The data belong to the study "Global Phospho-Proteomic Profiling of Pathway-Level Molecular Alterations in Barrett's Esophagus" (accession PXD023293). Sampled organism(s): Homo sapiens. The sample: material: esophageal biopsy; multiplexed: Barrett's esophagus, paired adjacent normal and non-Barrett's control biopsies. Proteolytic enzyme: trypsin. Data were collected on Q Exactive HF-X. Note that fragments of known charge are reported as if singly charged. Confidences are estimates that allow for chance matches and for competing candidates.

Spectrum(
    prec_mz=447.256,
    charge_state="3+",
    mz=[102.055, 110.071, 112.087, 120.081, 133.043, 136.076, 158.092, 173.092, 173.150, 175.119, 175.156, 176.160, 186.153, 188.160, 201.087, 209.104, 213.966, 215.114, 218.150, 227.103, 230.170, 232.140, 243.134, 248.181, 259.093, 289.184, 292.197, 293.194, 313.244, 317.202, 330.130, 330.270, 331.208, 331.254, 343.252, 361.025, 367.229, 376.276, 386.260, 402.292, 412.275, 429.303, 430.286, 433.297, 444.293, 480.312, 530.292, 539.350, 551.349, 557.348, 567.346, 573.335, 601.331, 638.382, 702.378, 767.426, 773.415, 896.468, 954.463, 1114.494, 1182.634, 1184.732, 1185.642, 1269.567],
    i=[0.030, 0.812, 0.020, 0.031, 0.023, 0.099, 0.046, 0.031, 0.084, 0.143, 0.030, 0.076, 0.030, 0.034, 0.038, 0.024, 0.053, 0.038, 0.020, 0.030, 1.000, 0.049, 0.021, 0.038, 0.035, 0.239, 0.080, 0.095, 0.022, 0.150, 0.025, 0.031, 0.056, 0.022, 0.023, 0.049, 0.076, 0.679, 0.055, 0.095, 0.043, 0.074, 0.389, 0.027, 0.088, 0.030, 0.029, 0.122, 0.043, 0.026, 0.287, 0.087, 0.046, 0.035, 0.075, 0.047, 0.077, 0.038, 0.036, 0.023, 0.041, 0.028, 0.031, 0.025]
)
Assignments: {"y1 +R": 175.119, "y2 +G": 232.140, "y3 +V": 331.208, "y4 +L": 444.293, "y5 +E": 573.335, "y6 +E": 702.378, "y7 +A": 773.415, "b1 +[TMT6plex]-S": 317.202, "b2 +L": 430.286, "b3 +H": 567.346, "b4 +A": 638.382, "b5 +E": 767.426, "b6 +E": 896.468, "y1-NH3": 158.092, "y2-NH3": 215.114, "b2-H2O": 412.275, "a2": 402.292, "a3": 539.350, "int(AE-CO)": 173.092, "int(AE)": 201.087, "int(HA)": 209.104, "int(EL)": 243.134, "int(EE)": 259.093, "int(AEE)": 330.130, "imm. E": 102.055, "imm. H": 110.071, "imm. R-NH3": 112.087, "cleaved tag": 230.170}
Sequences that fit: {"[TMT6plex]-SLHAEELVGR": "99%"}
Modified residues: a TMT 6/10/11-plex tag on the N-terminus
Chemical formula: C55[13C]4H99N16[15N]O18
Explained intensity: 62%
Bond coverage: 9 of 9
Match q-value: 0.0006
Protein match: Tuberin (TSC2, P49815)
Species: Homo sapiens
Precursor neutral mass: 1338.746 Da
Order not fixed by the main ion series: none